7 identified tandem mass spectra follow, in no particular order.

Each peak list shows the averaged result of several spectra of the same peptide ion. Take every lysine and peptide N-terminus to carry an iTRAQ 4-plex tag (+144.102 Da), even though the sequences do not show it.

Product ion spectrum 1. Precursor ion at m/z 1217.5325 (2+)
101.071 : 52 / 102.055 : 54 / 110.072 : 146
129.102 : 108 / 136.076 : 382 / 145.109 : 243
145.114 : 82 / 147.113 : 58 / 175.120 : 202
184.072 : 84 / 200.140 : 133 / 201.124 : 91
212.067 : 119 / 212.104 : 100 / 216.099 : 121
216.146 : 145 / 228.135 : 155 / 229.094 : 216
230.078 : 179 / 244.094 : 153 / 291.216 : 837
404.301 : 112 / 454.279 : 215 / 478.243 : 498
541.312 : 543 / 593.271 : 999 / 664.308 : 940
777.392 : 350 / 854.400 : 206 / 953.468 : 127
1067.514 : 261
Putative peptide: AFDDAITEFDNVS(+79.97)EDSYK
Chance of being right: 98%
Modifications: phosphorylation on S13 | Theoretical neutral mass: 2433.0505 Da
Peaks accounted for:
* 102.055 = imm E
* 136.076 = imm Y
* 145.109 = intact tag
* 216.146 = b1
* 230.078 = internal DN
* 291.216 = y1
* 454.279 = y2
* 478.243 = b3
* 541.312 = y3
* 593.271 = b4
* 664.308 = b5
* 777.392 = b6
* 854.400 = y6-H3PO4
* 953.468 = y7-H3PO4
* 1067.514 = y8-H3PO4

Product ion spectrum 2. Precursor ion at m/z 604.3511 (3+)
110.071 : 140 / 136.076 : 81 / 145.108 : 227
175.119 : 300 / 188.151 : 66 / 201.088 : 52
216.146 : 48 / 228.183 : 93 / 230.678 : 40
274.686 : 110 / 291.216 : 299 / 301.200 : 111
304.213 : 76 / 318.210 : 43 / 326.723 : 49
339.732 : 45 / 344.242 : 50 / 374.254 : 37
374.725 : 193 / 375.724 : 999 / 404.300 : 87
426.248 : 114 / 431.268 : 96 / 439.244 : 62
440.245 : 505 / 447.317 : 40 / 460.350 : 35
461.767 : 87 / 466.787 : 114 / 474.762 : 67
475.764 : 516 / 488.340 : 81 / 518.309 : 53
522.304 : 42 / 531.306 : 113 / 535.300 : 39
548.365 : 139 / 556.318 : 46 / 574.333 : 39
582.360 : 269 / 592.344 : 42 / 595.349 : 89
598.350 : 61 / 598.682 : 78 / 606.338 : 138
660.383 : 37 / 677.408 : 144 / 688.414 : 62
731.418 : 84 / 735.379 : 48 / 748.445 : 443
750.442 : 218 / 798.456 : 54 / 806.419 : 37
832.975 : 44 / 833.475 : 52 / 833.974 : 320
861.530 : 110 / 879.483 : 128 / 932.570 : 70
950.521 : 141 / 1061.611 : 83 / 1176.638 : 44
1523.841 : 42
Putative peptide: AKFDEAIAETKR
Chance of being right: 99%
Modifications: only the fixed ones | Theoretical neutral mass: 1810.0314 Da
Peaks accounted for:
* 145.108 = intact tag
* 175.119 = y1
* 188.151 = a1
* 201.088 = internal EA
* 216.146 = b1
* 274.686 = y3++
* 318.210 = b3++
* 374.254 = internal TK
* 374.725 = y5++
* 375.724 = b4++
* 431.268 = y6++
* 440.245 = b5++
* 447.317 = y2
* 460.350 = a2
* 466.787 = y7++
* 475.764 = b6++
* 488.340 = b2
* 522.304 = y8-H2O++
* 531.306 = y8++
* 535.300 = internal KFD
* 548.365 = y3
* 574.333 = internal AETK
* 598.350 = p-H2O+++
* 598.682 = p-NH3+++
* 660.383 = y4-NH3
* 677.408 = y4
* 731.418 = y5-NH3
* 748.445 = y5
* 750.442 = b4
* 798.456 = y11++
* 861.530 = y6
* 879.483 = b5
* 932.570 = y7
* 950.521 = b6
* 1061.611 = y8
* 1176.638 = y9

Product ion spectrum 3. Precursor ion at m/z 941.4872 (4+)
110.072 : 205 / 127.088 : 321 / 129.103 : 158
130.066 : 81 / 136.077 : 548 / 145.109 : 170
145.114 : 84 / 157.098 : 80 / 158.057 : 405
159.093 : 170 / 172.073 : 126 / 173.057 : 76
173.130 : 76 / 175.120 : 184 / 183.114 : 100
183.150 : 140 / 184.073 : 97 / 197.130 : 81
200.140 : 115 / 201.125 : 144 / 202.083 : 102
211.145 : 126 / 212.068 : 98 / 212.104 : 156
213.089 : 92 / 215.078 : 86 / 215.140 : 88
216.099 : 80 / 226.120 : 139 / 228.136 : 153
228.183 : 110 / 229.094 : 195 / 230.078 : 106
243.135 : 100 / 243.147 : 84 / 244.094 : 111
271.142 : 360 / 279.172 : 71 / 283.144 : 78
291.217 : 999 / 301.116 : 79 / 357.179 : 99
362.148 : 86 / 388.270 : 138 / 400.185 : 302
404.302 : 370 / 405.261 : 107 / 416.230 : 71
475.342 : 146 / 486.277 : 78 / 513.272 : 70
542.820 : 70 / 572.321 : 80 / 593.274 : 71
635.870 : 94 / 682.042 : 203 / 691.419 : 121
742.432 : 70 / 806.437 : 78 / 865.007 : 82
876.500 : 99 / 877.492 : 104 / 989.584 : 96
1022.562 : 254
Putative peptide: E(-18.01)DKNTILSAVKDAEDWLNNNSNADSEALK
Chance of being right: 90%
Modifications: cyclisation to pyroglutamate on E1 | Theoretical neutral mass: 3761.9195 Da
Peaks accounted for:
* 145.109 = intact tag
* 159.093 = imm W
* 291.217 = y1
* 301.116 = internal NAD
* 404.302 = y2
* 475.342 = y3
* 486.277 = b6++
* 542.820 = b7++
* 682.042 = b15+++
* 691.419 = y5
* 806.437 = y6
* 865.007 = b12++
* 877.492 = y7
* 1022.562 = b15++

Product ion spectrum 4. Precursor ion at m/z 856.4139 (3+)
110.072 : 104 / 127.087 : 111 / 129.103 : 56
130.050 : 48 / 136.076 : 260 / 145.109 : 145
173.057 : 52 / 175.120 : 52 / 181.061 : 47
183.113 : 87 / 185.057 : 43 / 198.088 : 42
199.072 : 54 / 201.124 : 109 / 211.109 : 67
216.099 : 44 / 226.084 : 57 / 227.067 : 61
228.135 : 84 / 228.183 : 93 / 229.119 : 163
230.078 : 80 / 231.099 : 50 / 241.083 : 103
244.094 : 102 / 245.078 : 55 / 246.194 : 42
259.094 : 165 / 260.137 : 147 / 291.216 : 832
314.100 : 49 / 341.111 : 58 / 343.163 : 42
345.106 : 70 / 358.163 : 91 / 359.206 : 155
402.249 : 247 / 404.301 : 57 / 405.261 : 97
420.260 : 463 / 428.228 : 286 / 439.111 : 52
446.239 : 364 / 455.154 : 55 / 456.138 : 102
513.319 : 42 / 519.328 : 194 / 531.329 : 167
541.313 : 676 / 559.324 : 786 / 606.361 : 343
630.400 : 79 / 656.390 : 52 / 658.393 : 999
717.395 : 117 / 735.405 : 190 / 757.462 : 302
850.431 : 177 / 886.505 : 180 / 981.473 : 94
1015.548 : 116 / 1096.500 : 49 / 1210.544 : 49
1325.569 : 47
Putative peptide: DVSLVVEEVQDNDMDESVEK
Chance of being right: 99%
Modifications: only the fixed ones | Theoretical neutral mass: 2566.2200 Da
Peaks accounted for:
* 145.109 = intact tag
* 183.113 = internal SL-H2O
* 201.124 = internal SL
* 211.109 = internal VE-H2O
* 216.099 = internal QD-CO
* 227.067 = internal DE-H2O
* 228.135 = internal VQ
* 229.119 = internal VE
* 230.078 = internal DN
* 231.099 = internal EE-CO
* 241.083 = internal EE-H2O
* 244.094 = internal QD
* 245.078 = internal DE
* 259.094 = internal EE
* 260.137 = b1
* 291.216 = y1
* 343.163 = internal VQD
* 345.106 = internal DND
* 358.163 = internal VEE
* 359.206 = b2
* 402.249 = y2-H2O
* 420.260 = y2
* 428.228 = b3-H2O
* 446.239 = b3
* 519.328 = y3
* 531.329 = a4
* 541.313 = b4-H2O
* 559.324 = b4
* 606.361 = y4
* 630.400 = a5
* 658.393 = b5
* 717.395 = y5-H2O
* 735.405 = y5
* 757.462 = b6
* 850.431 = y6
* 886.505 = b7
* 981.473 = y7
* 1015.548 = b8
* 1096.500 = y8
* 1210.544 = y9
* 1325.569 = y10

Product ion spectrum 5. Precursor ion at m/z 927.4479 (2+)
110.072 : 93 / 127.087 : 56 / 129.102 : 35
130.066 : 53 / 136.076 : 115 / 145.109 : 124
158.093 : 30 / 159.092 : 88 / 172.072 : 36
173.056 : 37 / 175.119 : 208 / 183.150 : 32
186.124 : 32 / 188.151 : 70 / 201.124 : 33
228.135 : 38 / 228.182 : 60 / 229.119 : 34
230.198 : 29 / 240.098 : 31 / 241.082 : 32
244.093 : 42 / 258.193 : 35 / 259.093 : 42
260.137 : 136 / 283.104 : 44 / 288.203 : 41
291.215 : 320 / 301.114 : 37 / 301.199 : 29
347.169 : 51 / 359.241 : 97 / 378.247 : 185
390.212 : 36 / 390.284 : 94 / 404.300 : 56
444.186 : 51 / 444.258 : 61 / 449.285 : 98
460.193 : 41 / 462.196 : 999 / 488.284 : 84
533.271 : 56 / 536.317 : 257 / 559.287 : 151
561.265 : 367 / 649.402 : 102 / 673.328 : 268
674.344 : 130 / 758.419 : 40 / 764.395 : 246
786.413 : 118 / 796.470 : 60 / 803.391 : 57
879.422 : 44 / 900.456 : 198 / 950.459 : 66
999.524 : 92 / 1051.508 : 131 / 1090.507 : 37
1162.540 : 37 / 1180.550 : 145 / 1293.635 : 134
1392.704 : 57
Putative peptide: DSDVIETADFEEAIR
Chance of being right: 99%
Modifications: only the fixed ones | Theoretical neutral mass: 1852.8812 Da
Peaks accounted for:
* 145.109 = intact tag
* 158.093 = y1-NH3
* 175.119 = y1
* 241.082 = internal EE-H2O
* 259.093 = internal EE
* 260.137 = b1
* 288.203 = y2
* 347.169 = b2
* 359.241 = y3
* 444.186 = b3-H2O
* 462.196 = b3
* 488.284 = y4
* 533.271 = a4
* 561.265 = b4
* 674.344 = b5
* 764.395 = y6
* 803.391 = b6
* 879.422 = y7
* 950.459 = y8
* 1051.508 = y9
* 1090.507 = b9
* 1162.540 = y10-H2O
* 1180.550 = y10
* 1293.635 = y11
* 1392.704 = y12

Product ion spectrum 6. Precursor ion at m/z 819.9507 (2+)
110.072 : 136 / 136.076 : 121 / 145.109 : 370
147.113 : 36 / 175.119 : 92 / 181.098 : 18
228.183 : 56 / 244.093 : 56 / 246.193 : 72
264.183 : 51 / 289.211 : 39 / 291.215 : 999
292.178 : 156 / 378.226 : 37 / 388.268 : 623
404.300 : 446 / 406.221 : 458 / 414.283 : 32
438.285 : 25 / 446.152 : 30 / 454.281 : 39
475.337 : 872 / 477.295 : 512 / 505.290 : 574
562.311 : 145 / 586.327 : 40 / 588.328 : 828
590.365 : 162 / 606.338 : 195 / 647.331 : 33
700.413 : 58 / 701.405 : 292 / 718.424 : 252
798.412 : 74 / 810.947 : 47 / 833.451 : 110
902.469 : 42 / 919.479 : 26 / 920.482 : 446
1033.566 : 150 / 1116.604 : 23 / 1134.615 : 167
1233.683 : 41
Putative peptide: FNVTISDQDALK
Chance of being right: 99%
Modifications: only the fixed ones | Theoretical neutral mass: 1637.8868 Da
Peaks accounted for:
* 145.109 = intact tag
* 244.093 = internal DQ
* 264.183 = a1
* 291.215 = y1
* 292.178 = b1
* 378.226 = a2
* 404.300 = y2
* 406.221 = b2
* 446.152 = internal SDQD
* 475.337 = y3
* 477.295 = a3
* 505.290 = b3
* 588.328 = b4-H2O
* 590.365 = y4
* 606.338 = b4
* 700.413 = y5-H2O
* 701.405 = b5-H2O
* 718.424 = y5
* 810.947 = p-H2O++
* 833.451 = y6
* 902.469 = y7-H2O
* 920.482 = y7
* 1033.566 = y8
* 1116.604 = y9-H2O
* 1134.615 = y9
* 1233.683 = y10

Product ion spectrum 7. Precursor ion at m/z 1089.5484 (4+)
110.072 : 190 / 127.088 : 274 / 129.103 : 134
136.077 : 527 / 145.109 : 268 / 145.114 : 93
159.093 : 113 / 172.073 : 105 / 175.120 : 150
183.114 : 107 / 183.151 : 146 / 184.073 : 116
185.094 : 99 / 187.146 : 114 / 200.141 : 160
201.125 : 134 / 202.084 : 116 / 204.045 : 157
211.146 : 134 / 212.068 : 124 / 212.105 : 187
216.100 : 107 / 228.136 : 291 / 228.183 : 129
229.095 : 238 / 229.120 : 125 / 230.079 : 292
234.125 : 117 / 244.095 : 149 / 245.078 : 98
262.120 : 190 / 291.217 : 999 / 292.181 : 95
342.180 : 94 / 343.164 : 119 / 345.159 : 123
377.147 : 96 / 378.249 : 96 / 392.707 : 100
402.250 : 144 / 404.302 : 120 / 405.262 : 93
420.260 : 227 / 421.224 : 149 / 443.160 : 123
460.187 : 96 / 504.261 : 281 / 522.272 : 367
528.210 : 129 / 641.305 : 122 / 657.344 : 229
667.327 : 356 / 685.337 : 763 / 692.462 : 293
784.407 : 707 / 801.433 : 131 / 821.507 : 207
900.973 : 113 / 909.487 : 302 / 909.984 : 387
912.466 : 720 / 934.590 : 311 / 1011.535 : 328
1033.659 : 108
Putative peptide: FETYVQVIYDGNNFLDNFTLPSNNDEQVLEKEK
Chance of being right: 90%
Modifications: only the fixed ones | Theoretical neutral mass: 4354.1647 Da
Peaks accounted for:
* 136.077 = imm Y
* 145.109 = intact tag
* 172.073 = internal GN
* 183.151 = internal LP-CO
* 184.073 = internal SN-H2O
* 185.094 = internal PS
* 200.141 = internal VQ-CO
* 201.125 = internal LD-CO
* 202.084 = internal SN
* 211.146 = internal LP
* 228.136 = internal VQ
* 229.095 = internal NN
* 229.120 = internal LD
* 230.079 = internal DN
* 234.125 = internal NF-CO
* 245.078 = internal DE
* 262.120 = internal NF
* 291.217 = y1
* 292.181 = b1
* 343.164 = internal LDN
* 377.147 = internal DNF
* 402.250 = y2-H2O
* 420.260 = y2
* 421.224 = b2
* 504.261 = b3-H2O
* 522.272 = b3
* 528.210 = internal PSNND
* 657.344 = a4
* 667.327 = b4-H2O
* 685.337 = b4
* 692.462 = y3
* 784.407 = b5
* 821.507 = y4
* 900.973 = y13-NH3++
* 909.487 = y13++
* 909.984 = y13++ 13C
* 912.466 = b6
* 934.590 = y5
* 1011.535 = b7
* 1033.659 = y6

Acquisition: Taxon: Plasmodium falciparum. Note that fragmentation was by HCD.